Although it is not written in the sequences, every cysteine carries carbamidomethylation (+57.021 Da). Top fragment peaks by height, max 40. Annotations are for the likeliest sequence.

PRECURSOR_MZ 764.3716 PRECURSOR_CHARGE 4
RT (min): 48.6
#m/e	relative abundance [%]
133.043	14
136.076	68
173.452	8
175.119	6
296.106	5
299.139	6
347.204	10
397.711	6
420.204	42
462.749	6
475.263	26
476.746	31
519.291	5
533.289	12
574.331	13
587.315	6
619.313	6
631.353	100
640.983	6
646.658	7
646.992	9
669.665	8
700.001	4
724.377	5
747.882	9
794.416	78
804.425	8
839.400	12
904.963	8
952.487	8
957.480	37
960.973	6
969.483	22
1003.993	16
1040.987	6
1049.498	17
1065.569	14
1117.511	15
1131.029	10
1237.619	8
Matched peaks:
mz,ion
133.043,immonium C(cam)
136.076,immonium Y
175.119,y1
347.204,y3
397.711,y7++
420.204,b7++
475.263,y4
476.746,b8++
533.289,b9++
574.331,y5
587.315,b5
619.313,b11++
631.353,y6
646.658,b17+++
646.992,b17+++ 13C
700.001,b18+++
724.377,b6
747.882,b13++
794.416,y7
804.425,b14++
839.400,b7
904.963,b16++
952.487,b8
957.480,y8
960.973,b17-NH3++
969.483,b17++
1040.987,b18-NH3++
1049.498,b18++
1065.569,b9
1117.511,y9
1131.029,b19++
1237.619,b11
Possible identities:
  STRIEHDLIGDKEISNECYYGVQTAR (99%)
PTMs: only the fixed ones
Formula: C129H204N38O46S
Monoisotopic mass: 3053.4513 Da
Precursor mass error: +2.0 ppm
Cleavages seen: 17 of 25
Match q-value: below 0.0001
Protein: Aspartate ammonia-lyase (aspA2, A0AA86E0R0)
Neutral mass: 3053.457 Da
Order not shown by the fragments: S1-E5, G10-D11, K12-E13, S15-N16, T24-A25

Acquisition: The study covers Sulfurospirillum multivorans and Sulfurospirillum cavolei NBRC 109482. Recorded for this sample: material: cells; extract: crude extract, short SDS gel cleanup. Enzyme used for proteolysis: trypsin. Measured on Orbitrap Fusion (HCD).